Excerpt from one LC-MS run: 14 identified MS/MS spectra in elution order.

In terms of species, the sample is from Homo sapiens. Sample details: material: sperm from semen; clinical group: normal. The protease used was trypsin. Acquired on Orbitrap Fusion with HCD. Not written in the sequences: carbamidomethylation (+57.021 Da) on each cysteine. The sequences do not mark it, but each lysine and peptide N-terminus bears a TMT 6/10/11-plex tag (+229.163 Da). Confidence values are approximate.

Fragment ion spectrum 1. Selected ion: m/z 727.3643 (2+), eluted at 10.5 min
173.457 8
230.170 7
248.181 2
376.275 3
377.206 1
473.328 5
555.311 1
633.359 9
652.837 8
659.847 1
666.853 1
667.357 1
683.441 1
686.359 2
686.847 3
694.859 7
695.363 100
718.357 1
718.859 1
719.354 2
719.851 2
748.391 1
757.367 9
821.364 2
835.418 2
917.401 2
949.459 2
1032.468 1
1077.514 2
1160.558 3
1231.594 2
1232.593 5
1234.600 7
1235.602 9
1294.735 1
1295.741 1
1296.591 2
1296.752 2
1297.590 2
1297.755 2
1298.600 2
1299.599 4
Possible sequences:
1. M(ox)QNSDCPK (90%)
Cleavages seen: 7 of 7 | Protein: Probable inactive ribonuclease-like protein 13 (RNASE13, Q5GAN3) | Residues whose order the peaks leave open: none
Matched peaks: 230.170 intact tag, 376.275 y1, 377.206 b1, 473.328 y2, 555.311 b3-64, 633.359 y3, 695.363 parent-64^2, 718.357 parent-18^2, 718.859 parent-17^2, 748.391 y4, 757.367 b5-64, 821.364 b5, 835.418 y5, 917.401 b6-64, 949.459 y6, 1077.514 y7

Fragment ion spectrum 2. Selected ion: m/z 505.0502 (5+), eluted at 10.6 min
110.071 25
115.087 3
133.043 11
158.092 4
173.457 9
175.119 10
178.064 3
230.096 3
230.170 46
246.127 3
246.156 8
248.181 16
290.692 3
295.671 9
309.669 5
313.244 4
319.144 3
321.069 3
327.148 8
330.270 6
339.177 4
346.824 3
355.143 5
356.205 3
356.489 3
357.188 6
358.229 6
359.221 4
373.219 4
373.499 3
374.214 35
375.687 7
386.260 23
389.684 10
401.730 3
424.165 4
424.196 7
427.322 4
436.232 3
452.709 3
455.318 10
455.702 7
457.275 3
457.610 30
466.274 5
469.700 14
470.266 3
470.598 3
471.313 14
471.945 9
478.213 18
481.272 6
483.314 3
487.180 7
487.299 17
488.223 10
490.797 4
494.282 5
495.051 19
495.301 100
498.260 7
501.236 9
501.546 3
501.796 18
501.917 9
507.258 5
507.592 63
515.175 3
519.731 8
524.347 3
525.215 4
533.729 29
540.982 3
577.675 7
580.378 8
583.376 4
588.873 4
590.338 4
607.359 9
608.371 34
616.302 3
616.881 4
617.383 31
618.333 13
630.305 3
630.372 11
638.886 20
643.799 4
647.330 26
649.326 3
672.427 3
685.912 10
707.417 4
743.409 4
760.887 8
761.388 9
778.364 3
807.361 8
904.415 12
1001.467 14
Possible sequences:
1. HNHCCQPKPPCCIQAR (99%)
Cleavages seen: 13 of 15 | Protein: Sperm mitochondrial-associated cysteine-rich protein (SMCP, P49901) | Residues whose order the peaks leave open: H1-N2, P7-K8
Matched peaks: 110.071 Imm-H, 133.043 Imm-C(cam), 158.092 y1-17, 175.119 y1, 230.170 intact tag, 246.156 y2, 309.669 b3^2, 355.143 internal PPC, 356.205 y3-18, 357.188 y3-17, 374.214 y3, 389.684 b4^2, 452.709 y7^2, 469.700 b5^2, 481.272 b2, 487.299 y4, 501.236 y8^2, 507.592 b8^3, 515.175 internal PPCC, 525.215 b6-17^2, 533.729 b6^2, 583.376 internal QPK, 590.338 a3, 618.333 b3, 630.305 y5-17, 647.330 y5, 743.409 internal CQPK, 760.887 b8^2, 761.388 b8^2 iso1, 778.364 b4, 807.361 y6, 904.415 y7, 1001.467 y8

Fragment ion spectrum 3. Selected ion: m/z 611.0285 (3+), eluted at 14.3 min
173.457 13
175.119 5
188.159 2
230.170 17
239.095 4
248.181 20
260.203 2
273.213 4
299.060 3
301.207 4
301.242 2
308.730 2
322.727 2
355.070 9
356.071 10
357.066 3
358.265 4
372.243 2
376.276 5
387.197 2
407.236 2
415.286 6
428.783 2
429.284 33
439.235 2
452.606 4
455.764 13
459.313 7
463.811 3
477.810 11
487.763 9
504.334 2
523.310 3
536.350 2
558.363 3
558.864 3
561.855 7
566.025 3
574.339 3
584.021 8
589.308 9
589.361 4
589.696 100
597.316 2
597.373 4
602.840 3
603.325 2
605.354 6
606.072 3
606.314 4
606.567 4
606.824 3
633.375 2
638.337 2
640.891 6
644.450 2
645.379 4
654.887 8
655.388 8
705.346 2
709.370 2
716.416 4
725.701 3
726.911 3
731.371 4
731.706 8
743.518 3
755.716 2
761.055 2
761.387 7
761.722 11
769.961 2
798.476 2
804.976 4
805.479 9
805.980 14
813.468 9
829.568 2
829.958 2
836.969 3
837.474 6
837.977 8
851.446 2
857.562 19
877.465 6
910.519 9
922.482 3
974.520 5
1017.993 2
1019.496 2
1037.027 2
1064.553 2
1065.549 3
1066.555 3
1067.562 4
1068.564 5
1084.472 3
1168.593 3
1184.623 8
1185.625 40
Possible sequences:
1. GKVNPPAADM(ox)K (99%)
Cleavages seen: 8 of 10 | Protein: GLIPR1-like protein 1 (GLIPR1L1, Q6UWM5) | Residues whose order the peaks leave open: G1-K2, P6-A7
Matched peaks: 230.170 intact tag, 322.727 b2^2, 358.265 y1-18, 376.276 y1, 407.236 y6-64^2, 429.284 b4^2, 439.235 y6^2, 455.764 y7-64^2, 459.313 y2-64, 477.810 b5^2, 487.763 y7^2, 523.310 y2, 561.855 b7^2, 574.339 y3-64, 589.696 parent-64^3, 597.373 b8^2, 605.354 parent-17^3, 638.337 y3, 644.450 b2, 645.379 y4-64, 654.887 b9^2, 655.388 b9^2 iso1, 709.370 y4, 716.416 y5-64, 743.518 b3, 813.468 y6-64, 829.568 a4, 857.562 b4, 877.465 y6, 910.519 y7-64, 974.520 y7

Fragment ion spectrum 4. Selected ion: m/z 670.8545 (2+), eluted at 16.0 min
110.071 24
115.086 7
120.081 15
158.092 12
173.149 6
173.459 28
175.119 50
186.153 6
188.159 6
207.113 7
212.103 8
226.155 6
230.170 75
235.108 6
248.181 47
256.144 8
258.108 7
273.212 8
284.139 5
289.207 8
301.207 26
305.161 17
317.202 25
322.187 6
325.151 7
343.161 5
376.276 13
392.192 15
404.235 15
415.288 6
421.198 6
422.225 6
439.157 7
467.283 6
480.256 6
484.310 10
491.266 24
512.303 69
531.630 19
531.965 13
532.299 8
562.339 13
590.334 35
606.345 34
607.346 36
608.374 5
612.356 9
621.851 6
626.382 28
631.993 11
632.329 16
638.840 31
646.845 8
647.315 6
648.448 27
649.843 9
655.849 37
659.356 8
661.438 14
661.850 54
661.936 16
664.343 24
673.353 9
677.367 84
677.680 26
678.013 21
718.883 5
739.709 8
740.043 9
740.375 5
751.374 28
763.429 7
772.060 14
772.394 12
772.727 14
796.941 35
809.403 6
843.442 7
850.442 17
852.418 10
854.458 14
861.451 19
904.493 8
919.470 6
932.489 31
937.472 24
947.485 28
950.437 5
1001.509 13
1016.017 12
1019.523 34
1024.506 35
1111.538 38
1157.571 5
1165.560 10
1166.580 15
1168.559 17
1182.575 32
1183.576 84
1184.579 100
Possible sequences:
1. SSSVSPSASFR (99%)
Cleavages seen: 9 of 10 | Protein: Transducin-like enhancer protein 4 (TLE4, Q04727) | Residues whose order the peaks leave open: P6-S7
Matched peaks: 120.081 Imm-F, 158.092 y1-17, 175.119 y1, 230.170 intact tag, 289.207 a1, 305.161 y2-17, 317.202 b1, 322.187 y2, 343.161 internal SPSA, 392.192 y3-17, 404.235 b2, 480.256 y4, 491.266 b3, 562.339 a4, 590.334 b4, 647.315 y6-17, 659.356 b5-18, 661.850 parent-18^2, 664.343 y6, 677.367 b5, 751.374 y7, 843.442 b7-18, 850.442 y8, 861.451 b7, 904.493 a8, 919.470 y9-18, 932.489 b8, 937.472 y9, 1001.509 b9-18, 1019.523 b9, 1024.506 y10, 1166.580 b10

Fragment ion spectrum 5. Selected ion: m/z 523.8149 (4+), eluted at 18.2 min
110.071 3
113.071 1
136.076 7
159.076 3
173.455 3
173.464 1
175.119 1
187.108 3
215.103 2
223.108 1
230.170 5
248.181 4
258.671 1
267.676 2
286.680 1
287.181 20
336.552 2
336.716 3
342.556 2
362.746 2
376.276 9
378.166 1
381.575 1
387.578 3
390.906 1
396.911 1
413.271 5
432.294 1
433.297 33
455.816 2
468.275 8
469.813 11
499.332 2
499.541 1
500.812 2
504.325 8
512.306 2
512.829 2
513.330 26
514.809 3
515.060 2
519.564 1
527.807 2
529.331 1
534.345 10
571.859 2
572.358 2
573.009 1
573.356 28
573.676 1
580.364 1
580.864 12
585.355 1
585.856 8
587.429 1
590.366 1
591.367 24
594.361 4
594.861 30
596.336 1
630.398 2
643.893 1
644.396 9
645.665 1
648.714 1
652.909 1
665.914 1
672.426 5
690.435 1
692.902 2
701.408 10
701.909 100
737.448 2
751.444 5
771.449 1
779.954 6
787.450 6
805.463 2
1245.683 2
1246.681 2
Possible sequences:
1. KHTLSYVDVGTGK (99%)
Cleavages seen: 12 of 12 | Protein: Succinate dehydrogenase [ubiquinone] flavoprotein subunit, mitochondrial (SDHA, P31040) | Residues whose order the peaks leave open: none
Matched peaks: 110.071 Imm-H, 136.076 Imm-Y, 159.076 internal GT, 187.108 internal VD-28, 215.103 internal VD, 230.170 intact tag, 258.671 y3-18^2, 267.676 y3^2, 287.181 y4-18^2, 336.716 y5-18^2, 342.556 b5^3, 362.746 b2^2, 376.276 y1, 378.166 internal YVD, 396.911 b6^3, 413.271 b3^2, 433.297 y2, 468.275 b8^3, 469.813 b4^2, 504.325 b5-18^2, 513.330 b5^2, 534.345 y3, 573.356 y4-18, 585.856 b6-18^2, 587.429 b1, 591.367 y4, 594.861 b6^2, 644.396 b7^2, 672.426 y5-18, 690.435 y5, 692.902 b8-18^2, 701.909 b8^2, 751.444 b9^2, 779.954 b10^2, 787.450 y6-18, 805.463 y6

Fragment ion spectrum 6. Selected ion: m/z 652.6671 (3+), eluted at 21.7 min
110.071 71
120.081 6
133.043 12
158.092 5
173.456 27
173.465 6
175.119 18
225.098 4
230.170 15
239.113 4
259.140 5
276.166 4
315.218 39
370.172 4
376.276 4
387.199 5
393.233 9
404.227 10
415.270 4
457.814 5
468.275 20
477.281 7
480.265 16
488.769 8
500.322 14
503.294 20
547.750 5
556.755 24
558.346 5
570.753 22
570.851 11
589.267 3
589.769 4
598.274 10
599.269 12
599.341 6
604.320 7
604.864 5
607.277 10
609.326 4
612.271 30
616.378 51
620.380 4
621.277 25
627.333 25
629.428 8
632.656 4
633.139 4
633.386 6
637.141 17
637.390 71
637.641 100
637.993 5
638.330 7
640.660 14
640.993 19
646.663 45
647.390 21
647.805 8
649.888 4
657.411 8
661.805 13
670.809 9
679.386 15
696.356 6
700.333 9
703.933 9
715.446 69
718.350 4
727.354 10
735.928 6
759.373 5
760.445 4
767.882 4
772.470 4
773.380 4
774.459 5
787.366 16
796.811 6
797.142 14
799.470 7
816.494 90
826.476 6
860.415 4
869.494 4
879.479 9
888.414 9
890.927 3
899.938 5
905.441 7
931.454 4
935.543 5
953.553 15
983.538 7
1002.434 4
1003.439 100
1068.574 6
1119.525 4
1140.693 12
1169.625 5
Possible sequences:
1. YSFCTDHTVLVQTR (99%)
Cleavages seen: 13 of 13 | Protein: Fibronectin (FN1, P02751) | Residues whose order the peaks leave open: none
Matched peaks: 110.071 Imm-H, 120.081 Imm-F, 133.043 Imm-C(cam), 158.092 y1-17, 175.119 y1, 230.170 intact tag, 239.113 internal HT, 259.140 y2-17, 276.166 y2, 387.199 y3-17, 393.233 b1, 404.227 y3, 468.275 y8-18^2, 477.281 y8^2, 480.265 b2, 503.294 y4, 570.753 b7^2, 599.341 a3, 609.326 b3-18, 612.271 b8-18^2, 616.378 y5, 621.277 b8^2, 627.333 b3, 646.663 parent-18^3, 661.805 b9-18^2, 670.809 b9^2, 715.446 y6, 718.350 b10-18^2, 727.354 b10^2, 759.373 a4, 767.882 b11-18^2, 773.380 y13-18^2, 787.366 b4, 799.470 y7-17, 816.494 y7, 860.415 a5, 888.414 b5, 935.543 y8-18, 953.553 y8, 1003.439 b6, 1068.574 y9, 1169.625 y10

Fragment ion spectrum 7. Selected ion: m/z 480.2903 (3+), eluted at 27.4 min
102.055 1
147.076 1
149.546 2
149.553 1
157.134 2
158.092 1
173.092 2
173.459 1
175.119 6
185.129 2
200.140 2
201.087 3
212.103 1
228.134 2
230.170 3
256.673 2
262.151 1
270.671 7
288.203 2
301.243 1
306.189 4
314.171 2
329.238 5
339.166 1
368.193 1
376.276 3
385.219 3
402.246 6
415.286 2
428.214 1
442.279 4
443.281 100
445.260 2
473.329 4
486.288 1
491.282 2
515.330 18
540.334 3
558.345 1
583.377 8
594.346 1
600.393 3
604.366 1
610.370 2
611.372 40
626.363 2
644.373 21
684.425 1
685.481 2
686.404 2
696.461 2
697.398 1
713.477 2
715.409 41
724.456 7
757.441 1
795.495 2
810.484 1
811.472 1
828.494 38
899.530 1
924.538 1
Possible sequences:
1. VNPALAELNLR (99%)
Cleavages seen: 10 of 10 | Protein: Ribonuclease inhibitor (RNH1, P13489) | Residues whose order the peaks leave open: none
Matched peaks: 102.055 Imm-E, 157.134 internal AL-28, 158.092 y1-17, 173.092 internal AE-28, 175.119 y1, 185.129 internal AL, 200.140 internal LN-28, 201.087 internal AE, 212.103 internal NP, 228.134 internal LN, 230.170 intact tag, 288.203 y2, 301.243 a1, 314.171 internal LAE, 329.238 b1, 385.219 y3-17, 402.246 y3, 415.286 a2, 428.214 internal AELN, 443.281 b2, 515.330 y4, 540.334 b3, 583.377 a4, 594.346 b4-17, 611.372 b4, 626.363 y5-18, 644.373 y5, 696.461 a5, 697.398 y6-18, 715.409 y6, 724.456 b5, 795.495 b6, 810.484 y7-18, 811.472 y7-17, 828.494 y7, 899.530 y8, 924.538 b7

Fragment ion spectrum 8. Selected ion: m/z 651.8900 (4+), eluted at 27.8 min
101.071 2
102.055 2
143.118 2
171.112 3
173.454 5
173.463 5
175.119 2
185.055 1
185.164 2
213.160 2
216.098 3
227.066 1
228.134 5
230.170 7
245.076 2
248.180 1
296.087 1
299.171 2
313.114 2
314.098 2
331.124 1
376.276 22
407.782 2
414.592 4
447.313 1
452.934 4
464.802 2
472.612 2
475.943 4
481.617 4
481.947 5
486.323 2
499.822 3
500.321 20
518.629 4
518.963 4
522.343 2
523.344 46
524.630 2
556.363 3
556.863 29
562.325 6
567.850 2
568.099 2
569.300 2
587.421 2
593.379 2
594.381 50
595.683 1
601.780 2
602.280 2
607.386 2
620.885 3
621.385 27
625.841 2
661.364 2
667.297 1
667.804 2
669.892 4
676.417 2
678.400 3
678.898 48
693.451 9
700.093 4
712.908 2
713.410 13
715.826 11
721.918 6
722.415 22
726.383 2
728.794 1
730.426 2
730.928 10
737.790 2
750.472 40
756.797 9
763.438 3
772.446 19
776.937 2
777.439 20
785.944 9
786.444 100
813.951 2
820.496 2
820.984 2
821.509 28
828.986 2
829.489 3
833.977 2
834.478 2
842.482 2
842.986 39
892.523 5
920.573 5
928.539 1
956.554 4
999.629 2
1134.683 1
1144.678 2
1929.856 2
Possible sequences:
1. KVQGGALEDSQLVAGVAFK (99%)
Cleavages seen: 15 of 18 | Protein: T-complex protein 1 subunit eta (CCT7, Q99832) | Residues whose order the peaks leave open: K1-Q3
Matched peaks: 101.071 Imm-Q, 102.055 Imm-E, 143.118 internal VA-28, 171.112 internal VA, 185.164 internal LV-28, 213.160 internal LV, 216.098 internal SQ, 227.066 internal ED-18, 228.134 internal VQ, 230.170 intact tag, 245.076 internal ED, 299.171 internal GGAL, 313.114 internal DSQ-18, 331.124 internal DSQ, 376.276 y1, 407.782 b3^2, 464.802 b5^2, 500.321 b6^2, 523.344 y2, 556.863 b7^2, 594.381 y3, 621.385 b8^2, 669.892 b9-18^2, 676.417 y4-17, 678.898 b9^2, 693.451 y4, 713.410 b10-18^2, 722.415 b10^2, 750.472 y5, 777.439 b11-18^2, 786.444 b11^2, 821.509 y6, 833.977 b12-18^2, 834.478 b12-17^2, 842.986 b12^2, 892.523 b13^2, 920.573 y7, 956.554 b15^2, 999.629 b6

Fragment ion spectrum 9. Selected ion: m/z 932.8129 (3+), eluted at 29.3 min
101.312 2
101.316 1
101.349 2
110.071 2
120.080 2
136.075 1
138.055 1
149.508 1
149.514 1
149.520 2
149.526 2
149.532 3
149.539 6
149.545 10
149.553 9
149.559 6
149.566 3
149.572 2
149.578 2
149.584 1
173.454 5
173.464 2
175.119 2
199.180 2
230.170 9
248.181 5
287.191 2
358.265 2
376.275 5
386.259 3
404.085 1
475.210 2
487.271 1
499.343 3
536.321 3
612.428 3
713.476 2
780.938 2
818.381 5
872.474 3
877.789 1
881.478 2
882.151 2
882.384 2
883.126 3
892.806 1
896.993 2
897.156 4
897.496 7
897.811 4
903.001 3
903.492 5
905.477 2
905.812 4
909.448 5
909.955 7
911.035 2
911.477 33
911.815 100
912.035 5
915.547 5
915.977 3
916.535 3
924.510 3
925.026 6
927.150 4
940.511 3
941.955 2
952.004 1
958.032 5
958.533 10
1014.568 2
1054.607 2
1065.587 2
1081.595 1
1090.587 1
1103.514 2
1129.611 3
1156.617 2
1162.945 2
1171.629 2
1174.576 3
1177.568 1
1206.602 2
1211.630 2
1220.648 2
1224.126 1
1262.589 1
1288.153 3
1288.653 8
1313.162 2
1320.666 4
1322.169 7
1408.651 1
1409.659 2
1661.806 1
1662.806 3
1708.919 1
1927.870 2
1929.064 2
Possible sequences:
1. GVILTSDRPGVFSAGLDLTEM(ox)CGR (90%)
Cleavages seen: 10 of 23 | Protein: Enoyl-CoA delta isomerase 1, mitochondrial (ECI1, P42126) | Residues whose order the peaks leave open: S6-R8, P9-D17, T19-E20, M21-G23
Matched peaks: 120.080 Imm-F, 175.119 y1, 230.170 intact tag, 287.191 b1, 358.265 a2, 386.259 b2, 475.210 y4-64, 499.343 b3, 536.321 b8^2, 612.428 b4, 713.476 b5, 818.381 y7-64, 882.384 y7, 911.477 parent-64^3, 911.815 parent-64^3 iso1, 958.032 b17^2, 958.533 b17^2 iso1, 1014.568 b18^2, 1054.607 b8-17, 1103.514 y10-64, 1129.611 b20^2, 1408.651 y13-64, 1409.659 y13-64 iso1

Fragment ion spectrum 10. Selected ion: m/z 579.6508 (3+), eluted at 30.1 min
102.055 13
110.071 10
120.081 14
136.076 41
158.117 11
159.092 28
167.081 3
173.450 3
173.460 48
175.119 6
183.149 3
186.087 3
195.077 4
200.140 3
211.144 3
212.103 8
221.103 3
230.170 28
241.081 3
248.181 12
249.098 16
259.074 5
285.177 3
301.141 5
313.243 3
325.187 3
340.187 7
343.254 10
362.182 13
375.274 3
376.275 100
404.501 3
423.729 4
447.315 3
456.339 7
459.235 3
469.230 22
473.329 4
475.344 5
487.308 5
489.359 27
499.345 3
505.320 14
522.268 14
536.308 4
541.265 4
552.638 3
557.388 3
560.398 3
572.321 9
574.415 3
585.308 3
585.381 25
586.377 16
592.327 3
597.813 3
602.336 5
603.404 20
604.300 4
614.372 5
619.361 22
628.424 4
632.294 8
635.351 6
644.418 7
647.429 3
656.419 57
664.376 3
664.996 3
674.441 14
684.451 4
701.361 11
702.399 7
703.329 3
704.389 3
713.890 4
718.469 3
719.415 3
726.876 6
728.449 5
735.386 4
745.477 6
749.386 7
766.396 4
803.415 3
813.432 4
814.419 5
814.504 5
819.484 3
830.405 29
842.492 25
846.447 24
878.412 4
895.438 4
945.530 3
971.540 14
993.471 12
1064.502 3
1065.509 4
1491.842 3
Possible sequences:
1. ILEAWEM(ox)NEK (99%)
Cleavages seen: 9 of 9 | Protein: Serine/threonine-protein phosphatase 6 regulatory subunit 3 (PPP6R3, Q5H9R7) | Residues whose order the peaks leave open: none
Matched peaks: 102.055 Imm-E, 159.092 Imm-W, 230.170 intact tag, 343.254 b1, 376.275 y1, 456.339 b2, 487.308 y2-18, 505.320 y2, 541.265 y6^2, 557.388 a3, 585.381 b3, 602.336 y3-17, 619.361 y3, 628.424 a4, 632.294 y8-18^2, 656.419 b4, 702.399 y4-64, 766.396 y4, 814.504 a5, 842.492 b5, 878.412 y5-17, 895.438 y5, 971.540 b6, 1064.502 y6-17, 1065.509 y6-17 iso1

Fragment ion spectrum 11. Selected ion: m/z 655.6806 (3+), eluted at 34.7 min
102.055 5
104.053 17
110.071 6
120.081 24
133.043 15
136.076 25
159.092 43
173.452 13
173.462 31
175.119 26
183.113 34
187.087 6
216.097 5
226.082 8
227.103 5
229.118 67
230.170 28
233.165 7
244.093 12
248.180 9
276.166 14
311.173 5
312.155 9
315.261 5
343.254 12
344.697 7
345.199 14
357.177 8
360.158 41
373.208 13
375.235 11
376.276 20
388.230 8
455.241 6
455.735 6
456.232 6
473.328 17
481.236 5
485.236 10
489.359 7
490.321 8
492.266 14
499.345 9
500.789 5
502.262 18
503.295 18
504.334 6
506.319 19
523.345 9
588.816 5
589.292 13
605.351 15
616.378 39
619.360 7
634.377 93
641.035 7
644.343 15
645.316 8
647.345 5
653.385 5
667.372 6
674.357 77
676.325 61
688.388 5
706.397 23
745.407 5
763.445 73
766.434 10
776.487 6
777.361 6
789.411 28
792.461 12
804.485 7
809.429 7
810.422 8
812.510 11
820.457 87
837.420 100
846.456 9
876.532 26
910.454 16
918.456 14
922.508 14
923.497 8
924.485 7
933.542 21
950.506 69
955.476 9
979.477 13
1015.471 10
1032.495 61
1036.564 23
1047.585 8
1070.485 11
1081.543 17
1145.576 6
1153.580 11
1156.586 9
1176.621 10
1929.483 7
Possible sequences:
1. IYQWINELSSPETR (99%)
Cleavages seen: 12 of 13 | Protein: CCR4-NOT transcription complex subunit 9 (CNOT9, Q92600) | Residues whose order the peaks leave open: P11-E12
Matched peaks: 102.055 Imm-E, 136.076 Imm-Y, 159.092 Imm-W, 175.119 y1, 230.170 intact tag, 276.166 y2, 315.261 a1, 343.254 b1, 357.177 internal INE, 485.236 y4-17, 502.262 y4, 506.319 b2, 589.292 y5, 634.377 b3, 676.325 y6, 789.411 y7, 792.461 a4, 820.457 b4, 918.456 y8, 933.542 b5, 1015.471 y9-17, 1032.495 y9, 1047.585 b6, 1145.576 y10, 1176.621 b7

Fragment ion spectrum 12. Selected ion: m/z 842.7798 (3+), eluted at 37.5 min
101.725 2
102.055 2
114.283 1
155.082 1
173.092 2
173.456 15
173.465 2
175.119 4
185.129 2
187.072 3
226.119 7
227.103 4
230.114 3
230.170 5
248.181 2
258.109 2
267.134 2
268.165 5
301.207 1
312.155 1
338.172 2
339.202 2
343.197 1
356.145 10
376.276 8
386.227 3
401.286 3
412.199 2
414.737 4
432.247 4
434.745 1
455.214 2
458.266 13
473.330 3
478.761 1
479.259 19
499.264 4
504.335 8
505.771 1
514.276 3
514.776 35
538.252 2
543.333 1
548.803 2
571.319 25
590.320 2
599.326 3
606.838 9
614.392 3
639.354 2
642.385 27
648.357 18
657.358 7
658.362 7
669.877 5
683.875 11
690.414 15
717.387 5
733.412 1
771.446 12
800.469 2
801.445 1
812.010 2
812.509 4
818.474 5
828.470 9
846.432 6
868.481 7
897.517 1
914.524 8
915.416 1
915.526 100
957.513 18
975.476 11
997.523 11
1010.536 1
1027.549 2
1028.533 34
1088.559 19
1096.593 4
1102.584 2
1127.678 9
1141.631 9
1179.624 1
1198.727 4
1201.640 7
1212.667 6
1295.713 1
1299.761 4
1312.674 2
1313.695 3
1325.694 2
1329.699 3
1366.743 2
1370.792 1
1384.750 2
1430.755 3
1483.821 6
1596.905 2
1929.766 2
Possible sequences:
1. AMPLPEEVTQILEENSDLIR (99%)
Cleavages seen: 14 of 19 | Protein: Elongation factor-like GTPase 1 (EFL1, Q7Z2Z2) | Residues whose order the peaks leave open: P3-L4, P5-E6, N15-D17
Matched peaks: 102.055 Imm-E, 175.119 y1, 230.170 intact tag, 301.207 b1, 401.286 y3, 432.247 b2, 614.392 a4, 642.385 b4, 717.387 y6, 846.432 y7, 868.481 b6, 975.476 y8, 997.523 b7, 1088.559 y9, 1096.593 b8, 1179.624 b9-18, 1201.640 y10, 1312.674 y11-17, 1325.694 b10, 1329.699 y11, 1430.755 y12

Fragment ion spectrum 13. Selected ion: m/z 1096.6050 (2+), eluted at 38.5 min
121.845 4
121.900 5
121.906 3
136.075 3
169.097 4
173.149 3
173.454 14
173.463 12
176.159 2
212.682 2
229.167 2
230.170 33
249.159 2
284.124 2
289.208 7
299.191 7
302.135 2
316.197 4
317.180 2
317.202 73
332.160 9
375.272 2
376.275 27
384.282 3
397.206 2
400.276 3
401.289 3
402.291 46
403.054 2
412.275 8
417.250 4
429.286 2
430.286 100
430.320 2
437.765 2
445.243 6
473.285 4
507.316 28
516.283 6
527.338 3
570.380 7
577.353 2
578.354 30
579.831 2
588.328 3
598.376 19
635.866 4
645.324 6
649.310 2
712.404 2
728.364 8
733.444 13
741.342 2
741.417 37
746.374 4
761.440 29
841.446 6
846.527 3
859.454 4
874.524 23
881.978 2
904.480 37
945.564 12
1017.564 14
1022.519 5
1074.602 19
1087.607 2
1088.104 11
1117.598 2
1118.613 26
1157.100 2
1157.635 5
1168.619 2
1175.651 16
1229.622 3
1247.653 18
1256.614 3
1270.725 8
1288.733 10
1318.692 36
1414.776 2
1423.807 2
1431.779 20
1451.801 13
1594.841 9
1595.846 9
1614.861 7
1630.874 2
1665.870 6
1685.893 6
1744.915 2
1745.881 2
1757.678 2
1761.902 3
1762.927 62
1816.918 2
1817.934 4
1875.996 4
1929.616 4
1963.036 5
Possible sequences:
1. SIPAYLAETLYYAMK (99%)
Cleavages seen: 14 of 14 | Protein: Annexin A5 (ANXA5, P08758) | Residues whose order the peaks leave open: none
Matched peaks: 136.075 Imm-Y, 169.097 internal PA, 230.170 intact tag, 284.124 internal AET-18, 289.208 a1, 302.135 internal AET, 317.202 b1, 332.160 internal PAY, 376.275 y1, 402.291 a2, 412.275 b2-18, 430.286 b2, 445.243 internal IPAY, 507.316 y2, 516.283 internal PAYLA, 527.338 b3, 570.380 a4, 578.354 y3, 598.376 b4, 645.324 internal PAYLAE, 733.444 a5, 741.417 y4, 761.440 b5, 846.527 a6, 874.524 b6, 904.480 y5, 945.564 b7, 1017.564 y6, 1074.602 b8, 1087.607 parent-18^2, 1088.104 parent-17^2, 1118.613 y7, 1157.635 b9-18, 1175.651 b9, 1247.653 y8, 1270.725 b10-18, 1288.733 b10, 1318.692 y9, 1423.807 a11, 1431.779 y10, 1451.801 b11, 1594.841 y11, 1595.846 y11 iso1, 1614.861 b12, 1665.870 y12, 1685.893 b13, 1744.915 y13-18, 1762.927 y13

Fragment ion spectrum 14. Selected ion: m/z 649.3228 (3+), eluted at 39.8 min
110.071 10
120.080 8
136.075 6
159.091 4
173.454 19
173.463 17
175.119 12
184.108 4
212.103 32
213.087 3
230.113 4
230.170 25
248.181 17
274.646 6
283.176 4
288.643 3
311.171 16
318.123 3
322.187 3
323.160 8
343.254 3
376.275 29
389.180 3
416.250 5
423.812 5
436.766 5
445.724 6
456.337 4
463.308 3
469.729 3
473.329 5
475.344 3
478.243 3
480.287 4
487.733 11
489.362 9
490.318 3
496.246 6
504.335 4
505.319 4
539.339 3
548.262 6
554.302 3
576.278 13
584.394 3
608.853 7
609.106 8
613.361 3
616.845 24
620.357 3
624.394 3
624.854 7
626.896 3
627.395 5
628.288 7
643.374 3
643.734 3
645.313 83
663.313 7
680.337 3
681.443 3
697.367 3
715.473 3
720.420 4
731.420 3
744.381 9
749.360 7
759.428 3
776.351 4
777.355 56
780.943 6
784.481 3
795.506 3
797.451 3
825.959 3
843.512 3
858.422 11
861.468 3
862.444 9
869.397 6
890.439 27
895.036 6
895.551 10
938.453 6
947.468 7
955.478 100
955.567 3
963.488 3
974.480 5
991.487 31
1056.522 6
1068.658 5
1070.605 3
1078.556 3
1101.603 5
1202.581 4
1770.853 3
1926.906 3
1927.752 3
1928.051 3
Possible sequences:
1. WCSNLTPNVPNVCR (99%)
Cleavages seen: 11 of 13 | Protein: Sperm acrosome membrane-associated protein 3 (SPACA3, Q8IXA5) | Residues whose order the peaks leave open: N11-C13
Matched peaks: 159.091 Imm-W, 175.119 y1, 184.108 internal PN-28, 212.103 internal PN, 230.170 intact tag, 311.171 internal PNV, 318.123 y2-17, 323.160 y5^2, 416.250 b1, 469.729 y8-17^2, 478.243 y8^2, 548.262 y4, 576.278 b2, 628.288 y5-17, 645.313 y5, 663.313 b3, 744.381 y6, 749.360 a4, 777.355 b4, 858.422 y7, 862.444 a5, 890.439 b5, 938.453 y8-17, 955.478 y8, 963.488 a6, 991.487 b6, 1056.522 y9, 1202.581 b8